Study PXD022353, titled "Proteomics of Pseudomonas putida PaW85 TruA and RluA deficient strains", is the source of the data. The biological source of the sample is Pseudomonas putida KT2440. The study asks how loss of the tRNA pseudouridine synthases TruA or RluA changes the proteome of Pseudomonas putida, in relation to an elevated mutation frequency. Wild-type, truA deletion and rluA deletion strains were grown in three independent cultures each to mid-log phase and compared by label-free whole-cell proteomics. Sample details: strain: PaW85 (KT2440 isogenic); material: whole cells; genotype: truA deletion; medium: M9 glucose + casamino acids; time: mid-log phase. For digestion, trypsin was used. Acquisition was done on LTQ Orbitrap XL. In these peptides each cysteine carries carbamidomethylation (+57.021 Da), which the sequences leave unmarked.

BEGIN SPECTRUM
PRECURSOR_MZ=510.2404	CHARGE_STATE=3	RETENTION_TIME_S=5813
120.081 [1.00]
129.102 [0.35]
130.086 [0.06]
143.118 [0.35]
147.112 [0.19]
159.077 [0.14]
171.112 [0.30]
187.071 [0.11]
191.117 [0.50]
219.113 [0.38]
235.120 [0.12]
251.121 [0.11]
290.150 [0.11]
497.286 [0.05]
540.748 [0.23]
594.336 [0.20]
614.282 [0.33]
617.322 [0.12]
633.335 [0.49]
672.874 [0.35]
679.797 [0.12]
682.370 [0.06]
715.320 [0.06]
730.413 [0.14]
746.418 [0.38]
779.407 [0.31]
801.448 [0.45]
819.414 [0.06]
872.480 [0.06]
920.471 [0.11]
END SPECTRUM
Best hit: VAMFCTGGIRCEK 0.99
Modifications: only the fixed ones | Elemental formula: C63H105N19O19S3 | Share of listed intensity explained: 42% | Backbone bonds with an ion: 6 of 12 | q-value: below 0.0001 | Protein match: tRNA uridine(34) hydroxylase (trhO, Q88M17) | Residues: 174-186 | Neutral mass: 1527.699 Da | Stretches of unproven order: C5-T6, G7-E12
Matched peaks:
imm F 120.08
y(1)-H2O 129.10
y(1)-NH3 130.09
a(2) 143.12
y(1) 147.11
b(2) 171.11
y(9)^2 540.75
y(10)^2 614.28
y(11)^2 679.80
y(12)^2 715.32
y(7) 819.41